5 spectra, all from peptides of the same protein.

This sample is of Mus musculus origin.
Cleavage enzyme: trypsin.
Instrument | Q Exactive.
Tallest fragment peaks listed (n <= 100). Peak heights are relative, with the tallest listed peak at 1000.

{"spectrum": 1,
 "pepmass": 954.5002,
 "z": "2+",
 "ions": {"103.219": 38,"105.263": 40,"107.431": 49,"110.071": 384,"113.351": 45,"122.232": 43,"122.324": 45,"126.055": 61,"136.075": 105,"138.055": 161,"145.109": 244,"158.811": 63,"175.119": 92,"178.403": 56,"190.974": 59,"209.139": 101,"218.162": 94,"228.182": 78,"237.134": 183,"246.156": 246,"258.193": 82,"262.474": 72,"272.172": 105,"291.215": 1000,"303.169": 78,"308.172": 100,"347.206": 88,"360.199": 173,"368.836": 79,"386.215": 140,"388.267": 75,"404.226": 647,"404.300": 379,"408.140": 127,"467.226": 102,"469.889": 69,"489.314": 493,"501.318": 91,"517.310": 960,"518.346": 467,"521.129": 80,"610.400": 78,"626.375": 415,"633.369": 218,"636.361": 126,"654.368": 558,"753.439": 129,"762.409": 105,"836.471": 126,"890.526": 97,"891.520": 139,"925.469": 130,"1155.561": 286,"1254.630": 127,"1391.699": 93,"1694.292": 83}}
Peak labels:
- y1 +K(itraq4), 291.22
- y2 +L, 404.30
- y3 +N, 518.35
- y4 +D, 633.37
- y5 +E, 762.41
- y6 +Y, 925.47
- y8 +TE, 1155.56
- y9 +V, 1254.63
- y10 +H, 1391.70
- b1 +(itraq4)-T, 246.16
- b2 +T, 347.21
- b3 +G, 404.23
- b4 +L, 517.31
- b5 +H, 654.37
- b6 +V, 753.44
- y3-NH3, 501.32
- b3-H2O, 386.22
- b5-H2O, 636.36
- b7-H2O, 836.47
- a1, 218.16
- a4, 489.31
- a5, 626.38
- int HV-CO, 209.14
- int HV, 237.13
- int GLH, 308.17
- int YED, 408.14
- int HVTE, 467.23
- Imm-H, 110.07
- Imm-Y, 136.08
- tag ion, 145.11
Peptide matches:
- (itraq4)-TTGLHVTEYEDNLK(itraq4) (99%)

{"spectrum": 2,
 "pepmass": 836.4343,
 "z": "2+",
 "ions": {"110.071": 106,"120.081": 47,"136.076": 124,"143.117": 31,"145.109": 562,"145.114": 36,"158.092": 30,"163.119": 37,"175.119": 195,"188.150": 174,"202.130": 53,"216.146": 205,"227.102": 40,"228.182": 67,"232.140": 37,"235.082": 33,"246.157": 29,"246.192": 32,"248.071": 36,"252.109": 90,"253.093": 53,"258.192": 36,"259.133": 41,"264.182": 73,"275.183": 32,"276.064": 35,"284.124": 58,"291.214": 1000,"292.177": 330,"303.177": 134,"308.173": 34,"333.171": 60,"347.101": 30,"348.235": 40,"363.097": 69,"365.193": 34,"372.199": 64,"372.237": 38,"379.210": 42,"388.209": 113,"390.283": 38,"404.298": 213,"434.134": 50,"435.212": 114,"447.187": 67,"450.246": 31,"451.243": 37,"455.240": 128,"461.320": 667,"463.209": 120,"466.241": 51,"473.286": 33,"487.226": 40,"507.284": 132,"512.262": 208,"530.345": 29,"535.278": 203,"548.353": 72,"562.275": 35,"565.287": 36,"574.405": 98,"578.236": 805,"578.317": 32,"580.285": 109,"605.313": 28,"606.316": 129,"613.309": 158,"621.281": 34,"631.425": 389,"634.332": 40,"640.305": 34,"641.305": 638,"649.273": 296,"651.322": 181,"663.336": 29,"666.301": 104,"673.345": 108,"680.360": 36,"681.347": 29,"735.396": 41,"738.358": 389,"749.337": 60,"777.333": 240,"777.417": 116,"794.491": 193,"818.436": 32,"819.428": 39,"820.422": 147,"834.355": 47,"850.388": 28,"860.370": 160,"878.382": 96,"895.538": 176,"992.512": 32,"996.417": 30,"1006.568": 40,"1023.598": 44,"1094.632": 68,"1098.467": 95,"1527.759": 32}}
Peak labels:
- y1 +K(itraq4), 291.21
- y2 +L, 404.30
- y3 +G, 461.32
- y4 +I, 574.41
- y5 +G, 631.43
- y6 +Y, 794.49
- y7 +T, 895.54
- y8 +Q, 1023.60
- y9 +A, 1094.63
- b1 +(itraq4)-A, 216.15
- b2 +S, 303.18
- b3 +C(cam), 463.21
- b4 +D, 578.24
- b5 +A, 649.27
- b6 +Q, 777.33
- b7 +T, 878.38
- b9 +YG, 1098.47
- y8-NH3, 1006.57
- b7-H2O, 860.37
- a1, 188.15
- a2, 275.18
- a3, 435.21
- a5, 621.28
- a6, 749.34
- a7, 850.39
- int SC(cam), 248.07
- int C(cam)D, 276.06
- int C(cam)DA, 347.10
- int SC(cam)D, 363.10
- int SC(cam)DA, 434.13
- Imm-Y, 136.08
- tag ion, 145.11
Peptide matches:
- (itraq4)-ASC(cam)DAQTYGIGLK(itraq4) (99%)

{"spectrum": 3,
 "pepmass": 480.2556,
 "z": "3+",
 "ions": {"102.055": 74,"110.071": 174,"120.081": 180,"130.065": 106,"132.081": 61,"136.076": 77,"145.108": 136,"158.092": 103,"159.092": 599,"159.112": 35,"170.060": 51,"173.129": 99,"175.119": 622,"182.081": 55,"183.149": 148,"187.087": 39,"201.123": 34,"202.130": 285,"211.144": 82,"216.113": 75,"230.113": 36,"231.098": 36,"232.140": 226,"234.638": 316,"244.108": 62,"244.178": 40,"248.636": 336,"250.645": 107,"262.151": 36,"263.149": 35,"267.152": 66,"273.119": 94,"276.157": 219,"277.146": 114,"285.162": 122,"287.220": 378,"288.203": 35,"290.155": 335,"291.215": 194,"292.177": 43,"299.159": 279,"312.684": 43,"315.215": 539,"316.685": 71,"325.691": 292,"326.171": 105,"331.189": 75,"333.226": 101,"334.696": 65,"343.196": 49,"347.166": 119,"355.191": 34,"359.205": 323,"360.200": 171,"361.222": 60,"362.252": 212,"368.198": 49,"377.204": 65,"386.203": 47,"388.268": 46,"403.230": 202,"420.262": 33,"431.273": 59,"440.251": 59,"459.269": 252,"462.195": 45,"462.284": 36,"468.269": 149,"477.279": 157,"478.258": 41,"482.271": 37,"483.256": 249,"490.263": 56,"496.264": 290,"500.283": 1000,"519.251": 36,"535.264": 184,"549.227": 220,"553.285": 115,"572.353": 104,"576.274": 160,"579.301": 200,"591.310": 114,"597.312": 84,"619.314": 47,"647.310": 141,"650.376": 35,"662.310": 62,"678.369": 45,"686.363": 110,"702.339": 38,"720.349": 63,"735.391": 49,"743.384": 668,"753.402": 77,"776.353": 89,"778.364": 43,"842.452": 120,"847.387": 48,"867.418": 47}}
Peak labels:
- y1 +R, 175.12
- y3 +LD, 403.23
- y4 +P, 500.28
- y4(2+), 250.65
- y5 +W, 686.36
- y6 +G, 743.38
- y7 +V, 842.45
- b1 +(itraq4)-V, 244.18
- b2 +D, 359.21
- b3 +H, 496.26
- b3(2+), 248.64
- b4 +T, 597.31
- b4(2+), 299.16
- b6 +VG, 753.40
- b6(2+), 377.20
- y1-NH3, 158.09
- y2-NH3, 273.12
- y3-NH3, 386.20
- y4-H2O, 482.27
- y4-NH3, 483.26
- b3-H2O, 478.26
- b4-H2O, 579.30
- b4-H2O(2+), 290.16
- b5-H2O, 678.37
- b6-H2O, 735.39
- b6-H2O(2+), 368.20
- a3, 468.27
- int TV-CO, 173.13
- int PL-CO, 183.15
- int TV, 201.12
- int PL, 211.14
- int GW-CO, 216.11
- int GW, 244.11
- int PLD, 326.17
- Imm-H, 110.07
- Imm-W, 159.09
- tag ion, 145.11
Peptide matches:
- (itraq4)-VDHTVGWPLDR (99%)

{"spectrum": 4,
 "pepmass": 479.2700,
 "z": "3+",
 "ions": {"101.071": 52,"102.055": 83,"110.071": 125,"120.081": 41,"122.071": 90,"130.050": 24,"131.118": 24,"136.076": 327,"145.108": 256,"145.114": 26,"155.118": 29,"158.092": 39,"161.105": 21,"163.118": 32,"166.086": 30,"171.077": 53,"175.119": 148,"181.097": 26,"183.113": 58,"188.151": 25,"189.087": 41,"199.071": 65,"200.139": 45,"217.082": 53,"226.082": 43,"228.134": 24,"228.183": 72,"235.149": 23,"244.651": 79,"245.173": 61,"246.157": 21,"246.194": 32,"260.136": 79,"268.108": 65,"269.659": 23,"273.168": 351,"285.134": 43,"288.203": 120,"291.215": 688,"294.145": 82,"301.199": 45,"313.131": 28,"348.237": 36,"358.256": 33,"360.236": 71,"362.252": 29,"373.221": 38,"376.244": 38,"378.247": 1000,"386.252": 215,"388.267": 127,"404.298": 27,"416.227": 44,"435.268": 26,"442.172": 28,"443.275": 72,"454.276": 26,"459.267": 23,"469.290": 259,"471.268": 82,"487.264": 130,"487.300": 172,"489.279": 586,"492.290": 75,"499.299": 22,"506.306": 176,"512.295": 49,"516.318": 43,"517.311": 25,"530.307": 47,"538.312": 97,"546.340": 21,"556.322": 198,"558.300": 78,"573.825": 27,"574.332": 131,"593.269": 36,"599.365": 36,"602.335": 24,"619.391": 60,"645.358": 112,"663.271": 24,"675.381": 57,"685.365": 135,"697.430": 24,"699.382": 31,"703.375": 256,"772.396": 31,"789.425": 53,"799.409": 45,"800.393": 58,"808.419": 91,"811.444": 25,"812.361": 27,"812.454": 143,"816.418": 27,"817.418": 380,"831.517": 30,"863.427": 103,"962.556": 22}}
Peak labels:
- y1 +K(itraq4), 291.22
- y2 +S, 378.25
- y3 +Q, 506.31
- y4 +L, 619.39
- b1 +(itraq4)-Q, 273.17
- b2 +L, 386.25
- b3 +T, 487.30
- b4 +S, 574.33
- b5 +E, 703.38
- b6 +N, 817.42
- y2-H2O, 360.24
- y3-NH3, 489.28
- y3-H2O(2+), 244.65
- b3-H2O, 469.29
- b4-H2O, 556.32
- b5-H2O, 685.37
- b6-H2O, 799.41
- b6-NH3, 800.39
- a1, 245.17
- a2, 358.26
- a4, 546.34
- a5, 675.38
- a6, 789.43
- int TS-H2O, 171.08
- int TS, 189.09
- int SE-H2O, 199.07
- int NL-CO, 200.14
- int SE, 217.08
- int NL, 228.13
- Imm-Q, 101.07
- Imm-E, 102.06
- tag ion, 145.11
Peptide matches:
- (itraq4)-QLTSENLQSK(itraq4) (99%)

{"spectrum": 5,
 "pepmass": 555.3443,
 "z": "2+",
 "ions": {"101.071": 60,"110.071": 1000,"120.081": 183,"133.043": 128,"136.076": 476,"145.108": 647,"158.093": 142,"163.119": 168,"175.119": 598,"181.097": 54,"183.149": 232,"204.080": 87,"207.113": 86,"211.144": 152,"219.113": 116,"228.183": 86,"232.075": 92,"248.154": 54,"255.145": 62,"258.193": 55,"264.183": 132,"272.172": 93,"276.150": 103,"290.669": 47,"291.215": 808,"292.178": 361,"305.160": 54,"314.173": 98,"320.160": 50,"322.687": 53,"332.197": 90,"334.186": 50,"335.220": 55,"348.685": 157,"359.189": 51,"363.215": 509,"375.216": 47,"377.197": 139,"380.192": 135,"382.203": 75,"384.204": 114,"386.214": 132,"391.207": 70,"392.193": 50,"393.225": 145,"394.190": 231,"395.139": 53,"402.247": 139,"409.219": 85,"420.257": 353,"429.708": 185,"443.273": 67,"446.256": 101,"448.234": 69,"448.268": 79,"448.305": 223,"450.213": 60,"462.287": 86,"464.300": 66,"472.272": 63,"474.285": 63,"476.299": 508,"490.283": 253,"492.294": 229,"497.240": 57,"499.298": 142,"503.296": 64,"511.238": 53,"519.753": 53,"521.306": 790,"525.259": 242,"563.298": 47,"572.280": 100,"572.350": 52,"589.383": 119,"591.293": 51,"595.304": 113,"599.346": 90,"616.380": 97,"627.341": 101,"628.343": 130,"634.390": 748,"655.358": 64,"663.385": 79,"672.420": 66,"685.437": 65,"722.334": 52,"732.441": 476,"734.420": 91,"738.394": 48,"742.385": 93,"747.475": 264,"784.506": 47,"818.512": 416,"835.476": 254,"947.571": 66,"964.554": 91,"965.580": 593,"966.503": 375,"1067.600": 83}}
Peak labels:
- y1 +K(itraq4), 291.22
- y2 +E, 420.26
- y3 +T, 521.31
- y4 +L, 634.39
- y5 +I, 747.48
- y6 +A, 818.51
- b1 +(itraq4)-F, 292.18
- b2 +A, 363.22
- b3 +I, 476.30
- b4 +L, 589.38
- y2-H2O, 402.25
- y3-H2O, 503.30
- y4-H2O, 616.38
- b5-H2O, 672.42
- a1, 264.18
- a2, 335.22
- a3, 448.31
- Imm-F, 120.08
- tag ion, 145.11
Peptide matches:
- (itraq4)-FAILTEK(itraq4) (99%)

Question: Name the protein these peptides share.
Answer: Electron transfer flavoprotein-ubiquinone oxidoreductase, mitochondrial (Etfdh, Q921G7).

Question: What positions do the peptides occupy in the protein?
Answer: FAILTEK (146-152), ASCDAQTYGIGLK (263-275), VDHTVGWPLDR (290-300), QLTSENLQSK (416-425), TTGLHVTEYEDNLK (426-439).

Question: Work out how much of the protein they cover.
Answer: Of the 616 residues in the protein, the peptides cover 55, or 9%.